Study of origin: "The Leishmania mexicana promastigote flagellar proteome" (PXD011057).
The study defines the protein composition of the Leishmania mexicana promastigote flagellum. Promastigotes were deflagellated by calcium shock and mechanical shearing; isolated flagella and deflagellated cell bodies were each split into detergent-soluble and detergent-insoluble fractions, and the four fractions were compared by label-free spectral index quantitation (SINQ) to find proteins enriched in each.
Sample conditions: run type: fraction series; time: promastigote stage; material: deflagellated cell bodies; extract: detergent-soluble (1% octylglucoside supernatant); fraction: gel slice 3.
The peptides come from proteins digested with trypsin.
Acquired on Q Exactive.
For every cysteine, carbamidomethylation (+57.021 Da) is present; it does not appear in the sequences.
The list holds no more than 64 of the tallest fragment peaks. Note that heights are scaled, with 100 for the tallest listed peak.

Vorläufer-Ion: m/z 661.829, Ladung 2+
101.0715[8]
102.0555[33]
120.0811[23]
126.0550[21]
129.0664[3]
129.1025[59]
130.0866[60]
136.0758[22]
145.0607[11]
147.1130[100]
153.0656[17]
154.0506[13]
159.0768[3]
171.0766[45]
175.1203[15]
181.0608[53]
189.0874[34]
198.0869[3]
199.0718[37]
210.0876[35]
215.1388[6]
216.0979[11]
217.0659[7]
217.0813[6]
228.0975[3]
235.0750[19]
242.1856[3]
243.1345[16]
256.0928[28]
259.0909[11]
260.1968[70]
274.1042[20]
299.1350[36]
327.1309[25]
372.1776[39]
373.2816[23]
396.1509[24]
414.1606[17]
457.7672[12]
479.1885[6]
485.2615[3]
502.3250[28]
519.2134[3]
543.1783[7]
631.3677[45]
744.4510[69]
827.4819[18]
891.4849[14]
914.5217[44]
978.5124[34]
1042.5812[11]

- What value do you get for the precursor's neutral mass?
  M = (m/z − 1.00728) × 2 = 1321.643 Da.

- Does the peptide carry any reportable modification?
  Yes, report oxidation on M6.

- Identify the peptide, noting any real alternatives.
  ESGASM[+15.9949]LEEILK - 0.99

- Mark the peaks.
  101.0715 → internal GA-CO
102.0555 → a1+
129.0664 → internal GA
129.1025 → y1-H2O+
130.0866 → y1-NH3+
145.0607 → internal SG
147.1130 → y1+
159.0768 → internal AS
189.0874 → a2+
198.0869 → internal SGA-H2O
199.0718 → b2-H2O+
215.1388 → internal LE-CO
216.0979 → internal SGA
217.0659 → internal SM[+15.9949]-H2O
217.0813 → b2+
235.0750 → internal SM[+15.9949]
242.1856 → y2-H2O+
243.1345 → internal LE
256.0928 → b3-H2O+
259.0909 → internal EE
260.1968 → y2+
274.1042 → b3+
327.1309 → b4-H2O+
372.1776 → internal LEE
373.2816 → y3+
414.1606 → b5-H2O+
485.2615 → internal LEEI
502.3250 → y4+
519.2134 → internal M[+15.9949]LEE
631.3677 → y5+
744.4510 → y6+
891.4849 → y7+
914.5217 → y8-CH4SO+
978.5124 → y8+
1042.5812 → y10-CH4SO+

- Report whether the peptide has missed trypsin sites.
  No missed cleavages.

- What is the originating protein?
  TOG domain-containing protein (LMXM_31_2150, E9B2Z5), residues 732 to 743.